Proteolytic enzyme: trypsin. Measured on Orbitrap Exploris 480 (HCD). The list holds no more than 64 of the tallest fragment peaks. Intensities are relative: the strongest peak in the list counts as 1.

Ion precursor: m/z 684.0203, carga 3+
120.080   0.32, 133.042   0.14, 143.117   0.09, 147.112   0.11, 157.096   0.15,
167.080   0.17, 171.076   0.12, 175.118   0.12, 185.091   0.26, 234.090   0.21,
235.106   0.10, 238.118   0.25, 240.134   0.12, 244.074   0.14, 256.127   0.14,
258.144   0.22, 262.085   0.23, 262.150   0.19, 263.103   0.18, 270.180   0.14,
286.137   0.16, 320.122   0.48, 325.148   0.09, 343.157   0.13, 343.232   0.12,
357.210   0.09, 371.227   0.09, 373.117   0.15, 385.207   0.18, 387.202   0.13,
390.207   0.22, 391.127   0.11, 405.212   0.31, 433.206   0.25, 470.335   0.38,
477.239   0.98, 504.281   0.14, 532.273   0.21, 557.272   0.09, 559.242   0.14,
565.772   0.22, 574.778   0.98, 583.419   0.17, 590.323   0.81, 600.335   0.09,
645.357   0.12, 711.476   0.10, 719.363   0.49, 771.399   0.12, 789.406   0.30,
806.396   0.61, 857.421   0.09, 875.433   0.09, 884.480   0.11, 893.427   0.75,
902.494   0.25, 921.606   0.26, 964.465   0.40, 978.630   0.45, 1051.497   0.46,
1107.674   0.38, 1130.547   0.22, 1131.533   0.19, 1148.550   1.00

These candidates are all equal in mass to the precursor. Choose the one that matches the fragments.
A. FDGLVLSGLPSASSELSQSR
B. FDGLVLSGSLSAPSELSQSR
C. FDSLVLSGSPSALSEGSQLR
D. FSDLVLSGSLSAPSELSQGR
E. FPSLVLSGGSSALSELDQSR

A

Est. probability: 99%
Peak annotations:
* 175.12 = y1 +R
* 262.15 = y2 +S
* 390.21 = y3 +Q
* 477.24 = y4 +S
* 590.32 = y5 +L
* 719.36 = y6 +E
* 806.40 = y7 +S
* 893.43 = y8 +S
* 964.47 = y9 +A
* 1051.50 = y10 +S
* 1148.55 = y11 +P
* 574.78 = y11^2+
* 263.10 = b2 +FD
* 320.12 = b3 +G
* 433.21 = b4 +L
* 532.27 = b5 +V
* 645.36 = b6 +L
* 789.41 = b8 +SG
* 902.49 = b9 +L
* 1130.55 = y11-H2O
* 565.77 = y11-H2O^2+
* 771.40 = b8-H2O
* 884.48 = b9-H2O
* 235.11 = a2
* 405.21 = a4
* 504.28 = a5
* 157.10 = internal-PS-CO
* 167.08 = internal-PS-H2O
* 185.09 = internal-PS
* 238.12 = internal-PSA-H2O
* 240.13 = internal-LSG-H2O
* 256.13 = internal-PSA
* 258.14 = internal-LSG
* 270.18 = internal-GLV
* 286.14 = internal-DGL
* 343.16 = internal-PSAS
* 357.21 = internal-VLSG
* 371.23 = internal-LSGL
* 385.21 = internal-DGLV
* 120.08 = Imm-F